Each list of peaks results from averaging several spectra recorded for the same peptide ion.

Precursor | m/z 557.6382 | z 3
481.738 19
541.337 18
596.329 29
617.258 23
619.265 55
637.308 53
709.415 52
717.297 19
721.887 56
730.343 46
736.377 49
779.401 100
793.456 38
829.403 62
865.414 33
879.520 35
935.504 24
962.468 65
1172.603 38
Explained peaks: y5 at 637.308; y6 at 736.377; y7 at 865.414; y8 at 962.468; y8 2+ at 481.738; y10 at 1172.603; y13 2+ at 721.887; y14 2+ at 779.401; b6 at 596.329; b7 at 709.415; b9 at 935.504; internal PEVFED at 717.297
Ranked matches:
1. IDAAKPIPEVFEDVK | 99%
Monoisotopic mass: 1669.8927 Da | Explained intensity: 66%

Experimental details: The sample was prepared from Zea mays. Fragmented by CID.